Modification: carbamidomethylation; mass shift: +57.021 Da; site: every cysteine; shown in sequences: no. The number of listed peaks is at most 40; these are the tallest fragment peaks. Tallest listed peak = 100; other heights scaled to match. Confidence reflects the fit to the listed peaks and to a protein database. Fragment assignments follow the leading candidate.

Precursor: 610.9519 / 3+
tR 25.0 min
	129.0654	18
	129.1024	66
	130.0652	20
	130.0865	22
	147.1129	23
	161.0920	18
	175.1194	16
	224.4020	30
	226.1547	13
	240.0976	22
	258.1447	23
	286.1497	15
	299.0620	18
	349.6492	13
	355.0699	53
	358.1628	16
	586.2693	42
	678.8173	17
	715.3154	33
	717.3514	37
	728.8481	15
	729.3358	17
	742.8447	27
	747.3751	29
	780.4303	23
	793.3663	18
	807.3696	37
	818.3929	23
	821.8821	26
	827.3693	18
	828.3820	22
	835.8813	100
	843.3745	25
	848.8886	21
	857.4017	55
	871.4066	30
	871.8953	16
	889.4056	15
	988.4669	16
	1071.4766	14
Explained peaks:
mz,ion
129.0654,internal GA
161.0920,y(2)
286.1497,b(2)
349.6492,b(5)-NH3^2
358.1628,b(5)^2
586.2693,b(4)
678.8173,b(10)^2
715.3154,b(5)
742.8447,b(11)^2
807.3696,b(12)^2
827.3693,b(13)-NH3^2
835.8813,b(13)^2
843.3745,b(6)
871.4066,b(14)^2
889.4056,y(8)
988.4669,y(9)
1071.4766,b(8)
Interpretation: REWNEQVEREQEGAA 99%
Formula: C75H115N25O29
Calculated monoisotopic mass: 1829.8293 Da
Matched intensity: 43%
Bonds covered: 11 of 14
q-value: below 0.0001
Stretches of unproven order: R1-E2, W3-N4, R9-E10

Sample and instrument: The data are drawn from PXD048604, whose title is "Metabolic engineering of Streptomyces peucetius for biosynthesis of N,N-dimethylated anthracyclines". The sample comes from Streptomyces peucetius subsp. caesius. The sample was digested using trypsin. For these measurements the instrument was Q Exactive HF and fragmentation was done by HCD.